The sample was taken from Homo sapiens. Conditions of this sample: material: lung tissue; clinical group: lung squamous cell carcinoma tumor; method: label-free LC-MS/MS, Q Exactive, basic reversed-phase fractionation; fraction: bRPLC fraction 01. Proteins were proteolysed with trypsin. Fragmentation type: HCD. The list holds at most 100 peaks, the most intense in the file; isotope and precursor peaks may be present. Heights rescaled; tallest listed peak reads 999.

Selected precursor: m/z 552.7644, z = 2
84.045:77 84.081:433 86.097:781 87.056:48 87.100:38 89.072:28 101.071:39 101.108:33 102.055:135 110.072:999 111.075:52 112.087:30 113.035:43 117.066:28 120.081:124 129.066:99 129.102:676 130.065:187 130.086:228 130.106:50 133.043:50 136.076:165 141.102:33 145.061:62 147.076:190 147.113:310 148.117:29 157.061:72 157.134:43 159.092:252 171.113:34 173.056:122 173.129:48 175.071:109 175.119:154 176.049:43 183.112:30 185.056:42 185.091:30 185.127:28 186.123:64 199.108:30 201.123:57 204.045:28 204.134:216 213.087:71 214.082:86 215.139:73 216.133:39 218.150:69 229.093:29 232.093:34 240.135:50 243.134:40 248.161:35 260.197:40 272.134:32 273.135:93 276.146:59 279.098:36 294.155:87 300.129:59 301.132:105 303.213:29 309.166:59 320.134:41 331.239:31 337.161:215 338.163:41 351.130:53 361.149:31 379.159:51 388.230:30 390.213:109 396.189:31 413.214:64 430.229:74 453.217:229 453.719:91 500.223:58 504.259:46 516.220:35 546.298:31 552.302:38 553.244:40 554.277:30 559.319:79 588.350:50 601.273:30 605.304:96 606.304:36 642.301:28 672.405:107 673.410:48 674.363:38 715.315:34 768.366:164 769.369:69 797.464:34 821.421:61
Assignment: [+43.0058]-GVHYTNWGK
Probability: 0.99
Elemental formula: C50H69N15O14
Precursor mass error: -0.5 ppm
Intensity explained: 51%
Source protein: Macrophage mannose receptor 1 (MRC1, P22897)
Measured neutral mass: 1103.514 Da
Order not fixed by the main ion series: G1-V2
Peaks accounted for: [(84.081, "immonium K-NH3"), (87.056, "immonium N"), (101.108, "immonium K"), (110.072, "immonium H"), (111.075, "immonium H isotope"), (129.102, "y1-H2O"), (130.086, "y1-NH3"), (130.106, "y1-H2O isotope"), (136.076, "immonium Y"), (147.113, "y1"), (148.117, "y1 isotope"), (159.092, "immonium W"), (186.123, "y2-H2O"), (204.134, "y2"), (309.166, "a3"), (337.161, "b3"), (338.163, "b3 isotope"), (361.149, "int(YTN-H2O)"), (379.159, "int(YTN)"), (390.213, "y3"), (453.217, "y7^2+"), (453.719, "y7^2+ isotope"), (500.223, "b4"), (504.259, "y4"), (516.220, "int(HYTN)"), (601.273, "b5"), (605.304, "y5"), (606.304, "y5 isotope"), (715.315, "b6"), (768.366, "y6"), (769.369, "y6 isotope")]